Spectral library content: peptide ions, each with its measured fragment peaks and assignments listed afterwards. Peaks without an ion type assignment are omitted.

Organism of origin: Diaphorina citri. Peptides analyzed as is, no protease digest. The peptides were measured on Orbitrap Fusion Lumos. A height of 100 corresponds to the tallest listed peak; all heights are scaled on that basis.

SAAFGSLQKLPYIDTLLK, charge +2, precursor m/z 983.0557
1588.929 ... 11 "y14"; 1331.792 ... 18 "y11"; 1203.737 ... 27 "y10"; 1075.641 ... 38 "y9"; 1003.557 ... 60 "b10"
985.546 ... 18 "b10-H2O"; 974.541 ... 18 "precursor-NH3++"; 962.553 ... 93 "y8"; 904.032 ... 13 "y16++"; 868.500 ... 14 "y15++"
796.922 ... 11 "b15++"; 762.385 ... 13 "b8"; 634.322 ... 11 "b7"; 616.312 ... 14 "b7-H2O"; 589.358 ... 15 "y5"
489.233 ... 20 "int PYID"; 474.329 ... 23 "y4"; 260.197 ... 22 "y2"; 230.113 ... 34 "b3"; 215.139 ... 12 "int TL"
159.076 ... 14 "b2"; 147.112 ... 13 "y1"; 136.075 ... 34 "Imm-Y"; 129.102 ... 100 "y1-H2O"; 120.081 ... 20 "Imm-F"
P(correct): 0.99